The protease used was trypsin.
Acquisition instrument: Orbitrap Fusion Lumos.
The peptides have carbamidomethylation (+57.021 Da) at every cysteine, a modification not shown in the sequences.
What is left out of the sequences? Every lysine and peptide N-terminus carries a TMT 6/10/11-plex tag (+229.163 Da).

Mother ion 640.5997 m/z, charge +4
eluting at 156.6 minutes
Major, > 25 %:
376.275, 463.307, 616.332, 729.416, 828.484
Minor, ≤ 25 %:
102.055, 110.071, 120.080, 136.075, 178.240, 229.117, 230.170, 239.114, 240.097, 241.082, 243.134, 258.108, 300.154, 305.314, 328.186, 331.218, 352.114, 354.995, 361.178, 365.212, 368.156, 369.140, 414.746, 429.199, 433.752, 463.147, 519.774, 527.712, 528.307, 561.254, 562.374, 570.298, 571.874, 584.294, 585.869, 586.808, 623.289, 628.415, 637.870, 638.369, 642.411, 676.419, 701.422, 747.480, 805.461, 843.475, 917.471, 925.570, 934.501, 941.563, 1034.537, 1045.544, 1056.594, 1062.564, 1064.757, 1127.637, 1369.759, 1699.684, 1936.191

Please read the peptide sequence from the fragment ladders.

The precursor sits at m/z 640.5997 with charge 4+, so the neutral mass is 2558.370 Da.

Start at 19.018 (water plus a proton) and follow the y series from the C-terminus:
y1 376.275: +357.257 = K(+229.16)
y2 463.307: +87.032 = S
y3 562.374: +99.067 = V
y4 676.419: +114.045 = N
y5 805.461: +129.042 = E
y6 934.501: +129.040 = E
y7 1062.564: +128.063 = Q
From: last y ion; to: whole peptide (MH+); difference: 1496.81 = a gap, not read here

b series, reading in from the N-terminus, initial value a proton (1.007):
b1 331.218: +330.211 = T with the terminal +229.16
b(n) 616.332: +285.114 = a gap, not read here
b(n) 729.416: +113.084 = L/I
b(n) 828.484: +99.068 = V
b(n) 941.563: +113.079 = L/I
b(n) 1056.594: +115.031 = D
b(n) 1127.637: +71.043 = A
b(n) 1369.759: +242.122 = possibly E + L/I (order not shown)

The complement of y 1062.564 lies 128.06 from b 1369.759: Q

The steps fix T<285.114>LVLDA<242.122>QQEENVSK, where a mass stands for residues that they leave open. Leu and Ile weigh the same, so both are written L.

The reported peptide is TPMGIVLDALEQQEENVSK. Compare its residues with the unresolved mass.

The gap of 285.114 is PMG, calculated 285.115.
The gap of 242.122 is LE, calculated 242.127.
Whole peptide: calculated 2558.367 Da, measured 2558.370.

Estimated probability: 99%
Annotation: {"imm(E)": 102.06, "int(LD)": 229.12, "intact tag": 230.17, "int(EQ-H2O)": 240.10, "int(LE)": 243.13, "int(EQ)": 258.11, "int(LDA)": 300.15, "int(VLD)": 328.19, "b1": 331.22, "y1": 376.28, "int(DALE)": 429.20, "y2": 463.31, "y3": 562.37, "y8-H2O²⁺": 586.81, "b4": 616.33, "y4": 676.42, "a5": 701.42, "b5": 729.42, "y5": 805.46, "b6": 828.48, "y6-NH3": 917.47, "y6": 934.50, "b7": 941.56, "y7-NH3": 1045.54, "b8": 1056.59, "y7": 1062.56, "b9": 1127.64, "b11": 1369.76}